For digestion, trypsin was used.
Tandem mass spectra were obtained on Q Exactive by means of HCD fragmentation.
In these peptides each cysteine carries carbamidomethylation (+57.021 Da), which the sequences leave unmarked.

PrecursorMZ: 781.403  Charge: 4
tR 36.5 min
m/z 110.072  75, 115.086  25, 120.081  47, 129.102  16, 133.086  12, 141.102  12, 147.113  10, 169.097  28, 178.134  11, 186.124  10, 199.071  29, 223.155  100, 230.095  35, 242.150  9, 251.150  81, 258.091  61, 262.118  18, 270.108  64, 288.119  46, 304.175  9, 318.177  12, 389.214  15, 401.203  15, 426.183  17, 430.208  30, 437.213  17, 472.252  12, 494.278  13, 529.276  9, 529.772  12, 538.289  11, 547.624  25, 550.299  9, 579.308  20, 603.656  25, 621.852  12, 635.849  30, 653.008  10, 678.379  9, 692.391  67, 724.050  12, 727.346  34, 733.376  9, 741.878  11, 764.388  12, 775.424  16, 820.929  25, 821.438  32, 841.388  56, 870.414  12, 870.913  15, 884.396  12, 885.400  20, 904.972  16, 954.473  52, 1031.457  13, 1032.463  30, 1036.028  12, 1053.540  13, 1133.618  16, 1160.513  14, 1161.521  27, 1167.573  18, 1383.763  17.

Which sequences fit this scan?
HIADLAGHKDVILPCPAFNVINGGSHAGNK - 0.99

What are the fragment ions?
223.155 a2
251.150 b2
110.072 imm(H)
692.391 b13^2+
258.091 int. PC
841.388 y9
954.473 y10
120.081 imm(F)
230.095 int. PC-CO
727.346 y8
821.438 b15^2+ 13C
430.208 int. PAFN
635.849 b12^2+
169.097 int. PA
603.656 b17^3+
547.624 b15^3+
820.929 b15^2+
579.308 b11^2+
1167.573 y12
262.118 int. FN
437.213 b4
426.183 int. PCPA
1383.763 b13
904.972 b17^2+
129.102 y1-H2O
389.214 y4
870.913 y17^2+ 13C
1053.540 y11
494.278 b14^3+
870.414 y17^2+
529.772 b10^2+
318.177 y3
141.102 int. PA-CO
472.252 b9^2+
741.878 y15^2+
147.113 y1
242.150 int. LAG
304.175 b3-H2O
550.299 b5
529.276 int. PAFNV
Likely interfering peptide: DTALQFTEQGYMR, charge 2, m/z 780.36; its peaks: b3 288.119, b4 401.203, y7 884.396, y8 1031.457